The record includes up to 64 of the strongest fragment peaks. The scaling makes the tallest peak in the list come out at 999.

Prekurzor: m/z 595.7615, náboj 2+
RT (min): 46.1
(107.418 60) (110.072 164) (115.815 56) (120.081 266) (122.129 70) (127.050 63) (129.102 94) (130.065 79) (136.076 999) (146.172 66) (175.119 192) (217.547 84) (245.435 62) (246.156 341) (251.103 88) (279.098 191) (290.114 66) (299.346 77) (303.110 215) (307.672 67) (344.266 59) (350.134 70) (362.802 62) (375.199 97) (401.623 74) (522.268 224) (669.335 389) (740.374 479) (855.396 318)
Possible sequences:
#1 GDYDAFFEAR (prob. 0.99)
PTMs: none
Elemental formula: C54H71N13O18
Precursor mass error: +3.7 ppm
Explained intensity: 72%
Bonds covered: 7 of 9
Order taken from the database: G1-Y3
Fragment assignments: 175.119: y1; 246.156: y2; 375.199: y3; 522.268: y4; 669.335: y5; 740.374: y6; 855.396: y7; 251.103: internal DY-CO; 279.098: internal DY; 350.134: internal YDA; 120.081: Imm-F; 136.076: Imm-Y

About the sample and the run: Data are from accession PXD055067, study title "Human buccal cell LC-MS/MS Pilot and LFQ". This sample is of Homo sapiens origin. Experimental condition: material: buccal epithelial cells; clinical group: healthy control. The protease used was trypsin. How were the spectra acquired? On Q Exactive HF-X, using HCD.